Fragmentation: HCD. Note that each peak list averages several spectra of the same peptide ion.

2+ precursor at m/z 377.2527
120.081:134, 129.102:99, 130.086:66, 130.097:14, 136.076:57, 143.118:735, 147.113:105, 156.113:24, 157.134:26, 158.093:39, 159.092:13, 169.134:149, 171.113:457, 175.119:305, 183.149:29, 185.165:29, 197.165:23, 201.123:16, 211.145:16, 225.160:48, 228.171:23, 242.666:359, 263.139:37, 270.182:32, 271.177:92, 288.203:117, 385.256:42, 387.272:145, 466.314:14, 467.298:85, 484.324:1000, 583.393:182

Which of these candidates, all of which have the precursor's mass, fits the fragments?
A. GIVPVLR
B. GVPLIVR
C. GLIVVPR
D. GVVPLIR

GIVPVLR, listed as A. Per candidate, the matched b and y ions number 8 for A, 2 for B, 3 for C and 3 for D.

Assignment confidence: high
Peak assignments: 175.119 y1 +R, 288.203 y2 +L, 387.272 y3 +V, 484.324 y4 +P, 242.666 y4(2+), 583.393 y5 +V, 171.113 b2 +GI, 270.182 b3 +V, 158.093 y1-NH3, 271.177 y2-NH3, 466.314 y4-H2O, 467.298 y4-NH3, 143.118 a2